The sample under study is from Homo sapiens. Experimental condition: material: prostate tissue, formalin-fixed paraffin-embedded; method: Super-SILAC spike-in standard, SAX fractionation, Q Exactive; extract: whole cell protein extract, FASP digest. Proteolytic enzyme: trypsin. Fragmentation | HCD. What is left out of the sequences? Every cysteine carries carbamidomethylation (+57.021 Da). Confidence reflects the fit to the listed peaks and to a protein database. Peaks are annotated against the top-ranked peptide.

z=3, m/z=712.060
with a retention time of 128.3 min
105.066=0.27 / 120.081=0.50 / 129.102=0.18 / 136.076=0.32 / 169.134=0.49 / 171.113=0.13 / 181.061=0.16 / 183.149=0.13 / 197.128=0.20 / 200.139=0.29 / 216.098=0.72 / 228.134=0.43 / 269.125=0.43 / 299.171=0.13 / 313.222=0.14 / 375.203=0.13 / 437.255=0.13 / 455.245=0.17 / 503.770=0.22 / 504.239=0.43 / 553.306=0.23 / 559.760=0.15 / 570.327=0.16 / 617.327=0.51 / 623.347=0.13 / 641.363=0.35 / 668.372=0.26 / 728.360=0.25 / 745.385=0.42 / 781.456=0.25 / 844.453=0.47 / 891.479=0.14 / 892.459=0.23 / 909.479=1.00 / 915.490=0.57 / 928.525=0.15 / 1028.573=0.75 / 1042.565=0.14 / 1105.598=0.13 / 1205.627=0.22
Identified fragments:
- y1-H2O, 129.102
- PV-CO internal, 169.134
- b2, 171.113
- PV internal, 197.128
- a3, 200.139
- b3, 228.134
- PGN internal, 269.125
- AVQ internal, 299.171
- y4, 504.239
- b6, 570.327
- y5, 617.327
- b7-H2O, 623.347
- b7, 641.363
- y6-NH3, 728.360
- y6, 745.385
- y7, 844.453
- b10-NH3, 892.459
- b10, 909.479
- y8, 915.490
- y9, 1028.573
- b12, 1105.598
Rank 1: LGGLTQAPGNPVLAVQINQDK isolated at M+1
Posterior probability: 90%
PTMs: none | Share of listed intensity explained: 63% | Protein match: Splicing factor U2AF 65 kDa subunit (U2AF2, P26368) | Organism: Homo sapiens | Neutral mass: 2133.158 Da (M+1 peak)